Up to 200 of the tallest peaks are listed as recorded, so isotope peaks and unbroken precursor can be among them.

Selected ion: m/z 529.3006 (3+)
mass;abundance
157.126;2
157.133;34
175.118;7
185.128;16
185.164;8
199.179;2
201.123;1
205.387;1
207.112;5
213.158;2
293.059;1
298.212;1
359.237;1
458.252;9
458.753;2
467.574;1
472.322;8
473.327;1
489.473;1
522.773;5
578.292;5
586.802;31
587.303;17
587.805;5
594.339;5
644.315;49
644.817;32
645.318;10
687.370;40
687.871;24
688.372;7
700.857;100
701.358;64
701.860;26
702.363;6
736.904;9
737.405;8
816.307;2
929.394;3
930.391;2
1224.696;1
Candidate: IVGEVTAERLETLR
Posterior probability: 90%
Next best: none found
Elemental formula: C68H120N20O23; Calculated mass: 1584.8835 Da; Precursor error: -2.2 ppm; Protein's organism: Mycolicibacterium smegmatis; Neutral mass: 1584.880 Da; Order not fixed by the main ion series: G3-E4, V5-L13
What each peak is: 687.370 y12++, 687.871 y12++ M+1, 736.904 y13++, 737.405 y13++ M+1, 185.164 a2+, 688.372 y12++ M+2, 175.118 y1+, 594.339 y10++, 213.158 b2+

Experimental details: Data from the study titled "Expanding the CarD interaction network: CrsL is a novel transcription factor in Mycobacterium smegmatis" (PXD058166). Sample species: Mycolicibacterium smegmatis. Experimental condition: material: cells; genotype: ApeB-FLAG; treatment: anhydrotetracycline induction; dose: 10 ng/mL anhydrotetracycline; time: stationary phase (24 h); medium: Middlebrook 7H9 with 0.2% glycerol and 0.05% Tween 80; extract: anti-FLAG immunoprecipitation eluate. The peptides result from digestion with trypsin. The fragmentation method was HCD, and the measurements were made on Orbitrap Fusion Lumos.